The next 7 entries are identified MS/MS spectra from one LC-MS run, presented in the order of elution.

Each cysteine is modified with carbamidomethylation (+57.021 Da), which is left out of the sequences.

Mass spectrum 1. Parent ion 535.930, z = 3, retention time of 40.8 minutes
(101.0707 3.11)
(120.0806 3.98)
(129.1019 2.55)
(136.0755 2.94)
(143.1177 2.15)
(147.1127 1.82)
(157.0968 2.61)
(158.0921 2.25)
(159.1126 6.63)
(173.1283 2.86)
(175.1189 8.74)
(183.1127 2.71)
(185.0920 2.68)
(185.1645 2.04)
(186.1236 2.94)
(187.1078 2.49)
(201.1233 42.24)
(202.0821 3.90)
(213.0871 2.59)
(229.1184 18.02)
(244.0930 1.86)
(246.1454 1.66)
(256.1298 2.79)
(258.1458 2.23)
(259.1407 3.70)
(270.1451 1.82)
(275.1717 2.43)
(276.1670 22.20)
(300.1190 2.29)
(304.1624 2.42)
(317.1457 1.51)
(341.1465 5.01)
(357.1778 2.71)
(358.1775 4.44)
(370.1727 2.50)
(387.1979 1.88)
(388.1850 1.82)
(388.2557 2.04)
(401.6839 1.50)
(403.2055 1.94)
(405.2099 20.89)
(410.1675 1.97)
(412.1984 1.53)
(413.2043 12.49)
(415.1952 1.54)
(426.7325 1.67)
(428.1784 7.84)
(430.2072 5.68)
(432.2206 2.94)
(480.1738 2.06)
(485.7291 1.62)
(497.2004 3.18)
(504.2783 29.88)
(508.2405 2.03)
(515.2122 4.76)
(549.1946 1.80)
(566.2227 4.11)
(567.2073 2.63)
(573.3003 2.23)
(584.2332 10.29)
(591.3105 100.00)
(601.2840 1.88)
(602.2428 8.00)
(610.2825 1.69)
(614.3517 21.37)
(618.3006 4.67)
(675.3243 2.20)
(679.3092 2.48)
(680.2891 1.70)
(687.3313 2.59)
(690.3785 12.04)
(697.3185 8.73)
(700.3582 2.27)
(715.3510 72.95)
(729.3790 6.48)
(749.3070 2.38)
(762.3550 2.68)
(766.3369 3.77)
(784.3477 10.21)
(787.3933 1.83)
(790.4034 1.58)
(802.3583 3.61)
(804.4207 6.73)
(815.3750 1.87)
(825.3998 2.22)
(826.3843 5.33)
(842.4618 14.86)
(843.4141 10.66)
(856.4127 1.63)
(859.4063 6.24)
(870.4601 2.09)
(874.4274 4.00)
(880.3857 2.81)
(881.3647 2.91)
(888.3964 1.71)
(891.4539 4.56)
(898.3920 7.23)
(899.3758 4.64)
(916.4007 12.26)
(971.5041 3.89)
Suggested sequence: SPDQSSLSNVSVETR [0.99]
Marked peaks:
- 591.31: y5
- 201.12: int(SL)
- 504.28: y4
- 276.17: y2
- 405.21: y3
- 229.12: int(VE)
- 916.40: b9
- 690.38: y6
- 584.23: b6-H2O
- 784.35: b8-H2O
- 175.12: y1
- 697.32: b7-H2O
- 602.24: b6
- 428.18: b4
- 898.39: b9-H2O
- 804.42: y7
- 159.11: int(VS-CO)
- 341.15: int(PDQ)
- 515.21: b5
- 899.38: b9-NH3
- 891.45: y8
- 874.43: y8-NH3
- 202.08: int(SN)
- 259.14: y2-NH3
- 802.36: b8
- 497.20: b5-H2O
- 101.07: Imm-Q
- 173.13: int(SL-CO)
- 183.11: int(SL-H2O)
- 185.09: b2
- 157.10: a2
- 213.09: int(PD)
- 187.11: int(VS)
- 300.12: b3
- 158.09: y1-NH3
- 573.30: y5-H2O
- 410.17: b4-H2O
- 387.20: y3-H2O
- 244.09: int(DQ)
- 787.39: y7-NH3
- 388.19: y3-NH3

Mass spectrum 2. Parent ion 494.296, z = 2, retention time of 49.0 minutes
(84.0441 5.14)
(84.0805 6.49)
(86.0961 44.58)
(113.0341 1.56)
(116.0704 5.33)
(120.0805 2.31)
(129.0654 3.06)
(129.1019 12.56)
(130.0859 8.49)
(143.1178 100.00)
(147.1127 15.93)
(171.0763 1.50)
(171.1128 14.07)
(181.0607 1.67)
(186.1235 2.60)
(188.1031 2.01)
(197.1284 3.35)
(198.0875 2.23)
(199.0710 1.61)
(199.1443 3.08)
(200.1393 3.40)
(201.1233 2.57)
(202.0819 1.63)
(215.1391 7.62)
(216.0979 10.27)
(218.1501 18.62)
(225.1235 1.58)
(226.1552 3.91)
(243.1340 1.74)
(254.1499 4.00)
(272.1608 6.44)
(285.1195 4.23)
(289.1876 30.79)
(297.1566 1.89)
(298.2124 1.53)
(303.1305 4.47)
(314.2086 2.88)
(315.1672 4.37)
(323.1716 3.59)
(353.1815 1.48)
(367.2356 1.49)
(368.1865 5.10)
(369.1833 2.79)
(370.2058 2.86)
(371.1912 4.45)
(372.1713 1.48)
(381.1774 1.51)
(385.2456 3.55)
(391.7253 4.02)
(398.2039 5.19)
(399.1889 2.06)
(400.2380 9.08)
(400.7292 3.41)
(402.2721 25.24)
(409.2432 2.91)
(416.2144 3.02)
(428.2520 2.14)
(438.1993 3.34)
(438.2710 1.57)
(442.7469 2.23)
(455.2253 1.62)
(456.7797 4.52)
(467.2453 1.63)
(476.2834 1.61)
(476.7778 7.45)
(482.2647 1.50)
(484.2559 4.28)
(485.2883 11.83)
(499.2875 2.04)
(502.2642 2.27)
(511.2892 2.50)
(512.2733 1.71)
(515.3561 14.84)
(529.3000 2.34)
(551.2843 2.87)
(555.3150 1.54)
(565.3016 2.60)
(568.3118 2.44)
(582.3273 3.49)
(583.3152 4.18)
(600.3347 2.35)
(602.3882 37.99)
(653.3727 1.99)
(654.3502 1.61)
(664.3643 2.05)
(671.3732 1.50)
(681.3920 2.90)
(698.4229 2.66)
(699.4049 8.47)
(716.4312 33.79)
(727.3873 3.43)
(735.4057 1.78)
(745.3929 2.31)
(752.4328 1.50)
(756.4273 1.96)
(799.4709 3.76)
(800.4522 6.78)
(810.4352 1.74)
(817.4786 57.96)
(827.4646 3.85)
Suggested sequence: GLTNSLLAAK [0.99]
Marked peaks:
- 143.12: a2
- 817.48: y8
- 86.10: Imm-L/I
- 602.39: y6
- 716.43: y7
- 289.19: y3
- 402.27: y4
- 218.15: y2
- 147.11: y1
- 515.36: y5
- 171.11: b2
- 129.10: y1-H2O
- 485.29: parent-H2O 2+
- 216.10: int(TN)
- 400.24: y8-H2O 2+
- 130.09: y1-NH3
- 699.40: b7
- 215.14: int(LT)
- 800.45: y8-NH3
- 84.08: Imm-K-NH3
- 272.16: b3
- 456.78: y9-H2O 2+
- 303.13: int(TNS)
- 315.17: int(NSL)
- 285.12: int(TNS-H2O)
- 254.15: b3-H2O
- 799.47: y8-H2O
- 385.25: y4-NH3
- 400.73: y8-NH3 2+
- 200.14: y2-H2O
- 197.13: int(LT-H2O)
- 416.21: int(LTNS)
- 409.24: y8 2+
- 681.39: b7-H2O
- 314.21: int(SLL)
- 698.42: y7-H2O
- 201.12: y2-NH3
- 568.31: b6-H2O
- 198.09: int(TN-H2O)
- 428.25: int(NSLL)
- 188.10: int(TN-CO)
- 297.16: int(NSL-H2O)
- 202.08: int(NS)
- 455.23: b5-H2O
- 298.21: int(LLA)
- 752.43: b8-H2O

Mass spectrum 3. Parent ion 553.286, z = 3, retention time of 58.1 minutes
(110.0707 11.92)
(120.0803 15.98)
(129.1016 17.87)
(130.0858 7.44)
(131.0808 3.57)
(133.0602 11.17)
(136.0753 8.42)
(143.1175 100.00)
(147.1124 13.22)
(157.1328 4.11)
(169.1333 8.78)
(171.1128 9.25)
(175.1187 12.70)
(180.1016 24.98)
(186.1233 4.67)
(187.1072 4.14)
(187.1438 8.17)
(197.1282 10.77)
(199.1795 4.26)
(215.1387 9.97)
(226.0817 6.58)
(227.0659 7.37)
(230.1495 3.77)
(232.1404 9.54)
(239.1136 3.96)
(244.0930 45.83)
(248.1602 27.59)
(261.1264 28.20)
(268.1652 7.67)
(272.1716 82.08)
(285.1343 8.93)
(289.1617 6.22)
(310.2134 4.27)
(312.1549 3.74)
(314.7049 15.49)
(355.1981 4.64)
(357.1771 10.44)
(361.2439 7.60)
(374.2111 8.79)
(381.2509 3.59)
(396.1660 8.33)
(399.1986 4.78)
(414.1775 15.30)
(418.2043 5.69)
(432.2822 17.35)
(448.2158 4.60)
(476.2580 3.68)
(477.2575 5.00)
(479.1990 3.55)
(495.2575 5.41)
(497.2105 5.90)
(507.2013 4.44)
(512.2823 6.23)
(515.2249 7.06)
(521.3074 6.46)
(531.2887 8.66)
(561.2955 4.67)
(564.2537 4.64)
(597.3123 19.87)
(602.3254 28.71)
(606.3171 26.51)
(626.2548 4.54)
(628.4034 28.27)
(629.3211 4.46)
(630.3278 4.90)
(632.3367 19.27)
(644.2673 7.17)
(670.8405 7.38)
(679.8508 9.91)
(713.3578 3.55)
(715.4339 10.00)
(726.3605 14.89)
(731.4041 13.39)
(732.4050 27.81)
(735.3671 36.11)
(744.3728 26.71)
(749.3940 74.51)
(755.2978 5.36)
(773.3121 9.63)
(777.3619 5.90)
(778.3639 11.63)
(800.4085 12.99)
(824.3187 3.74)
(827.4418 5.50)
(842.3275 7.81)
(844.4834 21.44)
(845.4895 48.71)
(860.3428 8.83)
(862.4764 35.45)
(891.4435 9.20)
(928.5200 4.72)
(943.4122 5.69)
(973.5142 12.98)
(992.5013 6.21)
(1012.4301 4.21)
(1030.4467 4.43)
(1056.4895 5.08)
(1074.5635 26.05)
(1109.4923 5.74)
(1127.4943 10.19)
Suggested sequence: GIEFHTEESPVAITK [0.99]
Marked peaks:
- 143.12: a2
- 735.37: y13-H2O 2+
- 628.40: y6
- 248.16: y2
- 744.37: y13 2+
- 606.32: y11 2+
- 1074.56: y10
- 844.48: y8
- 597.31: y11-H2O 2+
- 129.10: y1-H2O
- 432.28: y4
- 120.08: Imm-F
- 314.70: y6 2+
- 414.18: int(EFH)
- 147.11: y1
- 973.51: y9
- 110.07: Imm-H
- 1127.49: b10
- 715.43: y7
- 679.85: y12 2+
- 171.11: b2
- 396.17: int(EFH-H2O)
- 268.17: int(PVA)
- 361.24: y3
- 130.09: y1-NH3
- 670.84: y12-H2O 2+
- 515.22: int(EFHT)
- 1109.49: b10-H2O
- 943.41: b8
- 355.20: int(SPVA)
- 564.25: b10 2+
- 1030.45: b9
- 1012.43: b9-H2O
- 230.15: y2-H2O
- 381.25: int(PVAI)
Likely also present: DQIFAIENR, charge 2, m/z 553.29; its peaks: y1 175.12, b2 244.09, y2 289.16, b3 357.18, y3 418.20, y4 531.29, y5 602.33, y6 749.39, y7 862.48

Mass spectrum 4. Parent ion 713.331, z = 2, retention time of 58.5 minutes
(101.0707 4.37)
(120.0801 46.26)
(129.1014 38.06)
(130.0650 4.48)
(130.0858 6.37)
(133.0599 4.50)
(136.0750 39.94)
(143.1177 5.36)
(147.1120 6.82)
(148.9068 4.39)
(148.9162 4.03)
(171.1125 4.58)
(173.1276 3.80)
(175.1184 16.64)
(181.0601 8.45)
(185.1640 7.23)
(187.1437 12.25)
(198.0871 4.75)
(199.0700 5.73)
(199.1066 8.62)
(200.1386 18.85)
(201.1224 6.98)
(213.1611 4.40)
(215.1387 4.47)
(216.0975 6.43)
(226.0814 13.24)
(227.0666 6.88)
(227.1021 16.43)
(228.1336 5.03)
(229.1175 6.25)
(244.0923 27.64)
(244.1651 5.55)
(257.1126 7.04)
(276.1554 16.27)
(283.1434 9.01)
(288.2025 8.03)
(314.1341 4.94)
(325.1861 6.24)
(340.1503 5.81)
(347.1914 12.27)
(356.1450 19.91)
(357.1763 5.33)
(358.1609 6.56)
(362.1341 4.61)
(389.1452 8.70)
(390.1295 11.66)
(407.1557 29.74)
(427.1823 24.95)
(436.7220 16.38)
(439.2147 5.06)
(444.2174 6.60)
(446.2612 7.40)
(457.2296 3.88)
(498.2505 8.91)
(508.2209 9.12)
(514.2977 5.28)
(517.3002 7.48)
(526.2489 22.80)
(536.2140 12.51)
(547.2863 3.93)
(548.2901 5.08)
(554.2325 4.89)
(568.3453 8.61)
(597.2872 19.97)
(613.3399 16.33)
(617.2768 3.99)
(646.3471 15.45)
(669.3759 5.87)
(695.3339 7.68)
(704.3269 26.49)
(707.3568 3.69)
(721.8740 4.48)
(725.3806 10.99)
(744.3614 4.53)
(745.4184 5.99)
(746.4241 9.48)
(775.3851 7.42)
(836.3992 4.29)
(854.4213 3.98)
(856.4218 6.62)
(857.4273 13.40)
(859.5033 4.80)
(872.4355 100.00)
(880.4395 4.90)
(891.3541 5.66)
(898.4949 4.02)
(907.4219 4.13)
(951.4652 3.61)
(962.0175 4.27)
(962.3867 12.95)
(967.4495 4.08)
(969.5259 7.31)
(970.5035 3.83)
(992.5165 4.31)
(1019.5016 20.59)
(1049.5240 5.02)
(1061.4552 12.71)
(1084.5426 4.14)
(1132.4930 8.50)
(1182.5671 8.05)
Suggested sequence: QDYFPEEAVAKE [0.99]
Marked peaks:
- 872.44: y8
- 120.08: Imm-F
- 136.08: Imm-Y
- 407.16: b3
- 244.09: b2
- 704.33: parent-H2O 2+
- 427.18: int(PEEA)
- 526.25: int(PEEAV)
- 1019.50: y9
- 597.29: int(PEEAVA)
- 356.15: int(PEE)
- 200.14: int(AK)
- 227.10: int(PE)
- 436.72: y8 2+
- 276.16: y2
- 646.35: y6
- 226.08: b2-H2O
- 962.39: b8-H2O
- 1061.46: b9-H2O
- 536.21: b4-H2O
- 347.19: y3
- 390.13: b3-NH3
- 389.15: b3-H2O
- 199.11: int(PE-CO)
- 1132.49: b10-H2O
- 1182.57: y10
- 517.30: y5
- 775.39: y7
- 446.26: y4
- 227.07: b2-NH3
- 216.10: a2
- 891.35: b7-H2O
- 143.12: int(AV-CO)
- 171.11: int(AV)
- 101.07: a1
- 854.42: y8-H2O

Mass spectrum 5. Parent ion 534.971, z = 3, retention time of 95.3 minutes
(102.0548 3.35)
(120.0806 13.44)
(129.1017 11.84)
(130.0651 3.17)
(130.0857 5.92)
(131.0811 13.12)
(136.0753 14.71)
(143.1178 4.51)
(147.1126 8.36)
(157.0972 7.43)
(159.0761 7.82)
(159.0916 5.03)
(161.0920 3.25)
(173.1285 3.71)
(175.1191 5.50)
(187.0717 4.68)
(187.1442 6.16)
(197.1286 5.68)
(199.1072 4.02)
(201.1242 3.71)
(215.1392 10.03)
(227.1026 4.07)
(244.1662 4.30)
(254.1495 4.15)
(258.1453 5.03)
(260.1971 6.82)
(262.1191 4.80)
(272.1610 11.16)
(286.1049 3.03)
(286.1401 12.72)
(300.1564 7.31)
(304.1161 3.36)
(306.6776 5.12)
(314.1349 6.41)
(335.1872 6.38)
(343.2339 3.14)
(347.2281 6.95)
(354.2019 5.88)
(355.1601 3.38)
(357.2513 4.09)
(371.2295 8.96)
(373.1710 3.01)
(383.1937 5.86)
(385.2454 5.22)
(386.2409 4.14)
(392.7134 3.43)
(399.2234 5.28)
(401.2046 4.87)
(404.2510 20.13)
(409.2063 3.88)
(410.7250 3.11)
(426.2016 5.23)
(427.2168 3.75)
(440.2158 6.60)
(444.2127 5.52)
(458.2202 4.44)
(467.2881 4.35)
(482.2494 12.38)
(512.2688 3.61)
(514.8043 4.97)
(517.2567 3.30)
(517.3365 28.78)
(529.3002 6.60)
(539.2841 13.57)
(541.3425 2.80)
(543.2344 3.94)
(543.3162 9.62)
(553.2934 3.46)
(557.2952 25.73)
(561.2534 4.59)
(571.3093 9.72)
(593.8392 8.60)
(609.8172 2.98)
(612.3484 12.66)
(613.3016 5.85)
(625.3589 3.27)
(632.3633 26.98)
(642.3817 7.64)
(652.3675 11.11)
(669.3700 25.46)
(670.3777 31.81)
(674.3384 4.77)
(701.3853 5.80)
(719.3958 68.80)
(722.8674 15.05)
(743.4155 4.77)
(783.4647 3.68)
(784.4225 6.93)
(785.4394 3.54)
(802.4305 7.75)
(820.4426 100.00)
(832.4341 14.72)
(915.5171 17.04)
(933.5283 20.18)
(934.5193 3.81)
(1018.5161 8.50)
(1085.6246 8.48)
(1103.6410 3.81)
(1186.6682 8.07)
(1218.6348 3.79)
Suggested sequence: VGEITGLLTSDLGSLK [0.99]
Marked peaks:
- 820.44: y8
- 719.40: y7
- 670.38: b7
- 517.34: y5
- 632.36: y6
- 557.30: b6
- 933.53: y9
- 404.25: y4
- 915.52: y9-H2O
- 539.28: b6-H2O
- 131.08: int(TG-CO)
- 286.14: b3
- 129.10: a2
- 272.16: int(ITG)
- 652.37: b7-H2O
- 215.14: int(IT)
- 543.32: y11-H2O 2+
- 371.23: a4
- 593.84: y12-H2O 2+
- 1085.62: y11-H2O
- 147.11: y1
- 1186.67: y12-H2O
- 159.08: int(TG)
- 802.43: y8-H2O
- 642.38: a7
- 157.10: b2
- 300.16: int(GEI)
- 347.23: y3
- 260.20: y2
- 529.30: parent-NH3 3+
- 187.14: int(IT-CO)
- 130.09: y1-NH3
- 701.39: y7-H2O
- 197.13: int(IT-H2O)
- 399.22: b4
- 385.25: int(ITGL)
- 258.15: a3
- 514.80: y10-H2O 2+
- 401.20: int(GEIT)
- 743.42: y15-H2O 2+
- 187.07: int(GE)
- 254.15: int(ITG-H2O)
- 386.24: y4-H2O
- 1103.64: y11
- 173.13: int(SL-CO)
- 201.12: int(SL)
- 783.46: b8
- 304.12: int(TSD)
- 102.05: Imm-E
- 410.73: y8 2+
- 286.10: int(TSD-H2O)
- 373.17: int(SDLG)

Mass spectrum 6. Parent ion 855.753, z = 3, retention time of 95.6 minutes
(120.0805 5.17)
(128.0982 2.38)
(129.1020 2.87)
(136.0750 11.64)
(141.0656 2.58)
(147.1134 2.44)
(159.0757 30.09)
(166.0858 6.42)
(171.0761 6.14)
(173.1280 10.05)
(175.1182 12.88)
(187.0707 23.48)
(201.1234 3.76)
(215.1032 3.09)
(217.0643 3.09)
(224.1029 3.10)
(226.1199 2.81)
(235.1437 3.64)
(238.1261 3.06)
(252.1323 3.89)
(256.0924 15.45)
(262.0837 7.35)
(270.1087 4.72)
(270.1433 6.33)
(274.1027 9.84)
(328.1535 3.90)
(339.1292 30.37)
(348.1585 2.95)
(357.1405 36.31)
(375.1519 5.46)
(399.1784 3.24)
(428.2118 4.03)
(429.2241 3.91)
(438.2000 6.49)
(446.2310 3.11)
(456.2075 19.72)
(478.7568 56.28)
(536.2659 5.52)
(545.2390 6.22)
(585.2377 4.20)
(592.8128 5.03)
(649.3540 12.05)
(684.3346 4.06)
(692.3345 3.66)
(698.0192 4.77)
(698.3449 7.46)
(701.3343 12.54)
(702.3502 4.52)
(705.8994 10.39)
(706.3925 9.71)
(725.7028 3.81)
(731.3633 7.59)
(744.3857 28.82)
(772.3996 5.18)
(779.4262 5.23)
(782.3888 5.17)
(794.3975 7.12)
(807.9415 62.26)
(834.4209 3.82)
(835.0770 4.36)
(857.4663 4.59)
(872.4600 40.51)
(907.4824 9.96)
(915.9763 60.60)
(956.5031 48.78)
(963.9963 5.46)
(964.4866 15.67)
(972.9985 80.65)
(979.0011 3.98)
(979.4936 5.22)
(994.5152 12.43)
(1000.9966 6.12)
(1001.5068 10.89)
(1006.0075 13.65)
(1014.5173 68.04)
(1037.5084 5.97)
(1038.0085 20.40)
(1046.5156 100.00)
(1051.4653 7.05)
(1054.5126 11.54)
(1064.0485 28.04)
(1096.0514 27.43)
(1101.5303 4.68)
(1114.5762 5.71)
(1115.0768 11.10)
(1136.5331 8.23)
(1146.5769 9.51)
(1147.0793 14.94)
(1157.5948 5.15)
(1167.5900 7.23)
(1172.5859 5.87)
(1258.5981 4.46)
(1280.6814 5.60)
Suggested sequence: DASTVM[Oxidation]NSEGFILLDVRPNWER [0.99]
Marked peaks:
- 1046.52: y17 2+
- 973.00: y16 2+
- 1014.52: y17-CH4SO 2+
- 807.94: y13 2+
- 915.98: y15 2+
- 478.76: y7 2+
- 956.50: y7
- 872.46: y14 2+
- 357.14: b4-H2O
- 159.08: a2
- 1064.05: y18-CH4SO 2+
- 1096.05: y18 2+
- 187.07: b2
- 1038.01: y17-NH3 2+
- 456.21: b5-H2O
- 964.49: y16-NH3 2+
- 256.09: b3-H2O
- 1147.08: y19 2+ 13C
- 175.12: y1
- 701.33: y5
- 649.35: y10 2+
- 1054.51: y8-NH3
- 1115.08: y19-CH4SO 2+ 13C
- 705.90: y11 2+
- 173.13: int(TV-CO)
- 274.10: b3
- 1146.58: y19 2+
- 262.08: int(M[Oxidation]N)
- 1167.59: y9-NH3
- 1037.51: y17-H2O 2+
- 1114.58: y19-CH4SO 2+
- 1280.68: y10-NH3
- 536.27: y8 2+
- 375.15: b4
- 964.00: y16-H2O 2+
- 779.43: y12 2+
- 120.08: Imm-F
- 592.81: y9 2+
- 429.22: y6 2+
- 834.42: parent-CH4SO 3+
- 201.12: int(TV)
- 215.10: int(DV)
- 348.16: int(TVM[Oxidation])

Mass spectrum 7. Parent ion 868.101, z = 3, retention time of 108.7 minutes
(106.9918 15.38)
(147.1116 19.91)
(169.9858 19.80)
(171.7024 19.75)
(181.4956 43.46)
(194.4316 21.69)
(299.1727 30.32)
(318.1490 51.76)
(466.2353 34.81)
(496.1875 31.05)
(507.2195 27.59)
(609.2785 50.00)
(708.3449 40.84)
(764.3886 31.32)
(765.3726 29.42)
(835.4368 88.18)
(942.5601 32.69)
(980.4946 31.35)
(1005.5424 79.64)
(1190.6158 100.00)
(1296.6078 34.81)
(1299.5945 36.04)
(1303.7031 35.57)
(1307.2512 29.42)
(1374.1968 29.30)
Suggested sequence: GIM[Oxidation]YGAVGFGCGIIGQGIANAIM[Oxidation]TAK [0.90]
Marked peaks:
- 1190.62: y12
- 835.44: y8
- 1005.54: y10
- 318.15: b3
- 609.28: b6
- 708.34: b7
- 1299.59: b13
- 1303.70: y13
- 466.24: y4
- 764.39: y7
- 299.17: int(IGQ)
- 765.37: b8
- 147.11: y1

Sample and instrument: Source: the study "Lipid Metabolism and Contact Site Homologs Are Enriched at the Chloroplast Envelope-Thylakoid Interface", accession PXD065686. The sample originates from Lathyrus oleraceus. Sample conditions: material: chloroplast membrane fraction; extract: sucrose gradient membrane fraction, in-gel tryptic digest. Proteolytic enzyme: trypsin. Analysis was carried out on Orbitrap Eclipse.